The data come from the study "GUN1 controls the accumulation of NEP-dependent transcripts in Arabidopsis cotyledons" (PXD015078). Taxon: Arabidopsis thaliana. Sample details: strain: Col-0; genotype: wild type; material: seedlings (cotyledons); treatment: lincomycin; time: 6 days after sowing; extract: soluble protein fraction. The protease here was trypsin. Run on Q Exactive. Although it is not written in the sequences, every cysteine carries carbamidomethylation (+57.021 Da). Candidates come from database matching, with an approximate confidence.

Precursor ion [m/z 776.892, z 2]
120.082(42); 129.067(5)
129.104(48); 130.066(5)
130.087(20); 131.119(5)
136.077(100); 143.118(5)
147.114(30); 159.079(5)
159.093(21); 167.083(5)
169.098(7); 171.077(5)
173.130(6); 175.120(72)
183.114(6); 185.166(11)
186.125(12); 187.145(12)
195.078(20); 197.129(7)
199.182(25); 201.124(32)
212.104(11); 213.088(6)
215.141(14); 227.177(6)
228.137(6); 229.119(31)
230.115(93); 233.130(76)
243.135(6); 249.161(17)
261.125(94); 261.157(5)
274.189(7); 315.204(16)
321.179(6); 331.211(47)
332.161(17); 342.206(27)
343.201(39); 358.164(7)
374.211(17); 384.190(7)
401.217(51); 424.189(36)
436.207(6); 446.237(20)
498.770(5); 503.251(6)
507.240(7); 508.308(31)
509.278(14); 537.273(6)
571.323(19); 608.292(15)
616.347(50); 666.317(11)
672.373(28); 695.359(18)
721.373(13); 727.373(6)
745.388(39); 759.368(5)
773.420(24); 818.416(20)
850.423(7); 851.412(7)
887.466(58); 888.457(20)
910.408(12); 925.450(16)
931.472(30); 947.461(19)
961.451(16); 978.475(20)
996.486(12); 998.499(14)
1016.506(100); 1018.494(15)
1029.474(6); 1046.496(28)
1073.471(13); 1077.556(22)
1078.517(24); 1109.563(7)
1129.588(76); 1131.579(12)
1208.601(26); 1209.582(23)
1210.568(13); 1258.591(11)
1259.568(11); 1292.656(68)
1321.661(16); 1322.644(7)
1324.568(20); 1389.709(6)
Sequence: YPYIENTTGLPER (firm)
Modified residues: none
Chemical formula: C70H105N17O23
Cleavages seen: 10 of 12
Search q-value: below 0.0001
Matched peaks: imm Y = 136.077 | y1 = 175.120 | a2 = 233.130 | b2 = 261.125 | int(PYI) = 374.211 | y3-NH3 = 384.190 | y3 = 401.217 | b3 = 424.189 | int(PYIE) = 503.251 | a4 = 509.278 | b4 = 537.273 | y5 = 571.323 | b5 = 666.317 | y6 = 672.373 | y12^2 = 695.359 | y7 = 773.420 | y8 = 887.466 | y9-H2O = 998.499 | y9 = 1016.506 | y10 = 1129.588 | y11 = 1292.656 | y12 = 1389.709